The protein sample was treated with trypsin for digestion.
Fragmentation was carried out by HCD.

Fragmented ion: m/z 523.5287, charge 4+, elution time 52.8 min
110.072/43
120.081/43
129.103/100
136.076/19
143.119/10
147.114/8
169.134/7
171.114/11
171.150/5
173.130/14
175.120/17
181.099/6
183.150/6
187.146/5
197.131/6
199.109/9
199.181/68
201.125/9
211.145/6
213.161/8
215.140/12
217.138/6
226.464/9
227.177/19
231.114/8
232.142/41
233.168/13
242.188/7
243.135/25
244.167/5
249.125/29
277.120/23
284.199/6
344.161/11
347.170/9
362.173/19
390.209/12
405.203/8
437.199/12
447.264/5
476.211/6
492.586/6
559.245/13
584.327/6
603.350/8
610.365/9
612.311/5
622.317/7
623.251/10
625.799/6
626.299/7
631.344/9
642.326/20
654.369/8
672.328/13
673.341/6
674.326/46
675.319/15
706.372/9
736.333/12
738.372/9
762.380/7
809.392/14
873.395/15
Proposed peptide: LLEFIKPTYIHIM[+15.9949]EDGR
Confidence: 99%
Modified residues: oxidation on M13; Intensity explained: 63%; Order not fixed by the main ion series: E3-I5, T8-I10
Labelled peaks: 110.072: Imm-H; 120.081: Imm-F; 136.076: Imm-Y; 171.114: int PT-CO; 175.120: y1; 181.099: int PT-H2O; 199.109: int PT; 199.181: a2; 215.140: int LE-CO; 227.177: b2; 232.142: y2; 242.188: int IK; 243.135: int LE; 249.125: int EF-CO; 277.120: int EF; 344.161: int PTY-H2O; 347.170: y3; 362.173: int PTY; 405.203: y7-CH4SO^2; 437.199: y7^2; 476.211: y4; 492.586: y12^3; 622.317: y15^3; 623.251: y5; 625.799: y10^2; 626.299: y10^2 M+1; 642.326: y11-CH4SO^2; 674.326: y11^2; 706.372: y12-CH4SO^2; 736.333: y6; 738.372: y12^2; 809.392: y7-CH4SO; 873.395: y7